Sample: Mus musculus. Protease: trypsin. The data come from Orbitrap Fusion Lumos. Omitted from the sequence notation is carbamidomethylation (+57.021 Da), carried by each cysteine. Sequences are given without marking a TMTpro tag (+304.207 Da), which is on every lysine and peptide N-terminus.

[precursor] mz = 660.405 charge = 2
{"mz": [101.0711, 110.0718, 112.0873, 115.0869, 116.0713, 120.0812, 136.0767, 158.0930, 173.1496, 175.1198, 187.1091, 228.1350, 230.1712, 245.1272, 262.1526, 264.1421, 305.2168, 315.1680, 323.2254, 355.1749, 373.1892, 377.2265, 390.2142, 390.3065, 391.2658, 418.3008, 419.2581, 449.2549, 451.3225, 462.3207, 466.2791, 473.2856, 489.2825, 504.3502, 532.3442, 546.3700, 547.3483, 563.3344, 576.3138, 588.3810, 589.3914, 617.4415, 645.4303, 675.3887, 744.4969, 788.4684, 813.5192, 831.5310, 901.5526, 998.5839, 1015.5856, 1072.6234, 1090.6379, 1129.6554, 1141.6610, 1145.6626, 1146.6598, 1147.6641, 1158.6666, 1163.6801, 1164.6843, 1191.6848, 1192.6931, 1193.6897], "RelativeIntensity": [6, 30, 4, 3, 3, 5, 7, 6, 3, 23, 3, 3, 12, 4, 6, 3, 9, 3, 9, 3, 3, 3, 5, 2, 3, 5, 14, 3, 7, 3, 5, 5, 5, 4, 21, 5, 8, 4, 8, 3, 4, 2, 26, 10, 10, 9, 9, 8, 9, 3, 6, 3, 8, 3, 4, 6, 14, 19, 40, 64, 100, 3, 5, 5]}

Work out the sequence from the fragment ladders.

The precursor is at m/z 660.405, its charge is 2+, and its neutral mass is 1318.795 Da.

Stepping through the y ions from the C-terminus, beginning from water plus a proton (19.018):
y1 175.1198: +156.1020 = R
y2 262.1526: +87.0328 = S
y3 390.2142: +128.0616 = Q
y4 489.2825: +99.0683 = V
y5 576.3138: +87.0313 = S
y6 675.3887: +99.0749 = V
y7 788.4684: +113.0797 = L/I
y8 901.5526: +113.0842 = L/I
Final y -> MH+: 418.25 = N with the terminal +304.21

b series, read from the N-terminus, beginning at a proton (1.007):
b1 419.2581: +418.2508 = N with the terminal +304.21
b2 532.3442: +113.0861 = L/I
b3 645.4303: +113.0861 = L/I
b4 744.4969: +99.0666 = V
b5 831.5310: +87.0341 = S

The matched peptide is NLLVSVQSR, calculated mass 1318.789 Da. The steps do not tell L from I, so the letters chosen there are not shown by the ladders.

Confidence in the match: secure
Annotated peaks: 101.0711 is imm Q, 112.0873 is imm R-NH3, 158.0930 is y1-NH3, 175.1198 is y1, 245.1272 is y2-NH3, 262.1526 is y2, 305.2168 is intact tag, 315.1680 is int(SVQ), 373.1892 is y3-NH3, 390.2142 is y3, 391.2658 is a1, 419.2581 is b1, 489.2825 is y4, 504.3502 is a2, 532.3442 is b2, 576.3138 is y5, 645.4303 is b3, 675.3887 is y6, 744.4969 is b4, 788.4684 is y7, 813.5192 is b5-H2O, 831.5310 is b5, 901.5526 is y8